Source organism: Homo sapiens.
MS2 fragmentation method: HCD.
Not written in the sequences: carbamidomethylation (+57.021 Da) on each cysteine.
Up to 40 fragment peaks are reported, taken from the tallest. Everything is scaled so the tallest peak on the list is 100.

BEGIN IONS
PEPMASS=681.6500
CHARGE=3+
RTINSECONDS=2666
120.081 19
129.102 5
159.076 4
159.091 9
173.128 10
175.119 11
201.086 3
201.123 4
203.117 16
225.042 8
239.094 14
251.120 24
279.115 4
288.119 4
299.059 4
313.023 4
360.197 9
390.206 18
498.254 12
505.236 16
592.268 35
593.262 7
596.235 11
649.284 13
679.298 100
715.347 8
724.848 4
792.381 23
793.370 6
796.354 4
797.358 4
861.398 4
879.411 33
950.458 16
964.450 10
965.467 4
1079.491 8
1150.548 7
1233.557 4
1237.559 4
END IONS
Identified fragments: y1 (175.119) | y3 (390.206) | y4 (505.236) | y5 (592.268) | y6 (679.298) | y7 (792.381) | y8 (879.411) | y9 (950.458) | y10 (1079.491) | y12 (1237.559) | b2 (279.115) | b5 (596.235) | b9 (964.450) | y8-H2O (861.398) | y14-H2O++ (715.347) | a2 (251.120) | internal SA (159.076) | internal LS-CO (173.128) | internal AE (201.086) | internal LS (201.123) | internal SAE (288.119) | internal PLSAE (498.254) | imm. F (120.081)
Leading candidate: FMSTEPLSAEASLSSDSQR
Probability: 99%
Next best: -
Mods: none | Chemical formula: C84H135N23O34S | Precursor mass error: +0.9 ppm | Explained intensity: 76% | Protein: RUN domain-containing protein 3A (RUNDC3A, Q59EK9) | Taxon: Homo sapiens | Neutral mass: 2041.928 Da